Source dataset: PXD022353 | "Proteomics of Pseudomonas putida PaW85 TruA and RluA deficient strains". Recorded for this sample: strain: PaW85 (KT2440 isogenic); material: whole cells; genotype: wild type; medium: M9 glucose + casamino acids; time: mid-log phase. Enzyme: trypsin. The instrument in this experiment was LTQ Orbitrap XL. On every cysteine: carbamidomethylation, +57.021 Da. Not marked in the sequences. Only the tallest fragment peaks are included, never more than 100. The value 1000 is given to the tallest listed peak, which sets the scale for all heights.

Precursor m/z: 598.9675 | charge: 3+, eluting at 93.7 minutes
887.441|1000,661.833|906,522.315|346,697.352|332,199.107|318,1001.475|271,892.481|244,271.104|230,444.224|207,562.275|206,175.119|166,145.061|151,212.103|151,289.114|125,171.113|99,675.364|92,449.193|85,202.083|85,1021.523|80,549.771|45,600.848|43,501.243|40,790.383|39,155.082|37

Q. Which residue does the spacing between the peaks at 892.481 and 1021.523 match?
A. Here the gap is 129.042, a match for glutamate (E) with its residue mass of 129.043.

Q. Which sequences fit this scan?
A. SGGSIAPGFEGGQQPLHR, near certain, 99%

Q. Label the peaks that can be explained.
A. 145.061 b2, 155.082 int(PG), 175.119 y1, 202.083 b3, 271.104 b4-18, 289.114 b4, 522.315 y4, 661.833 y12(2+), 697.352 y13(2+), 892.481 y8, 1021.523 y9

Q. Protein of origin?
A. Large ribosomal subunit protein uL15 (rplO, Q88QL6), residues 42 to 59.